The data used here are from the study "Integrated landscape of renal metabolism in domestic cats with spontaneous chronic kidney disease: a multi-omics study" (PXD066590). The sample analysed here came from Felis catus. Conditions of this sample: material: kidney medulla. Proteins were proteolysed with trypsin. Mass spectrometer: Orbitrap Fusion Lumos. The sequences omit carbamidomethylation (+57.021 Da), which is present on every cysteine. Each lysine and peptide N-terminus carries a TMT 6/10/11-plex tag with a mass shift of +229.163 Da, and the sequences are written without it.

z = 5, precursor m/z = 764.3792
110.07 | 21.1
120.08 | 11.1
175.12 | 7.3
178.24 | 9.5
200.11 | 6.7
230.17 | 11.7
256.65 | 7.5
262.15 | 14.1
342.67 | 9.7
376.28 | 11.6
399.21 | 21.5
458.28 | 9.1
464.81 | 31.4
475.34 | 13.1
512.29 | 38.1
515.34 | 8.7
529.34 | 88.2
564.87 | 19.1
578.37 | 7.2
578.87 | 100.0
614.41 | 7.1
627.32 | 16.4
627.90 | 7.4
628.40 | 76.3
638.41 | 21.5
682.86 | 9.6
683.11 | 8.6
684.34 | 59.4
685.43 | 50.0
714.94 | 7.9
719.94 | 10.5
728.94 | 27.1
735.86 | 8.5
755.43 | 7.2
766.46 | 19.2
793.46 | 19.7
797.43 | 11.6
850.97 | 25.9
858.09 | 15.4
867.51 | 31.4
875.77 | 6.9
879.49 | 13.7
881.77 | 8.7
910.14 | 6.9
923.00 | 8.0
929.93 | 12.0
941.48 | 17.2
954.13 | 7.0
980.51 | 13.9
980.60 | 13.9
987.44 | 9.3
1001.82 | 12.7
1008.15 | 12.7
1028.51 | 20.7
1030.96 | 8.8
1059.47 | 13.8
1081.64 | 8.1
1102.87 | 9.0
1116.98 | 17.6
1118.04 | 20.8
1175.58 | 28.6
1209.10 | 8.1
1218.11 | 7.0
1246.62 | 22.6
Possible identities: {"EVIKEVVNSEDGSDCDLSHAFSGSLGDLHSR": "confident"}
Modified residues: only the fixed ones
Calculated monoisotopic mass: 3816.8630 Da
Cleavages seen: 26 of 30
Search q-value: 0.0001
Observed mass: 3816.860 Da
Fragment assignments:
ion	m/z
Imm-H	110.07
Imm-F	120.08
y1	175.12
y3^2	200.11
whole tag	230.17
y4^2	256.65
y2	262.15
y6^2	342.67
y3	399.21
b2	458.28
b4^2	464.81
y4	512.29
b5^2	529.34
b6^2	578.87
y5	627.32
b7^2	628.40
y6	684.34
b8^2	685.43
b9-H2O^2	719.94
b9^2	728.94
y14^2	735.86
b10^2	793.46
y7	797.43
b11^2	850.97
b19^3	858.09
b12^2	879.49
b20^3	881.77
b13^2	923.00
y17^2	929.93
y9	941.48
b14^2	980.51
y18^2	987.44
y10	1028.51
y19^2	1030.96
y20^2	1059.47
b27^3	1102.87
y21^2	1116.98
b16^2	1118.04
y11	1175.58
b18-H2O^2	1209.10
b18^2	1218.11
y12	1246.62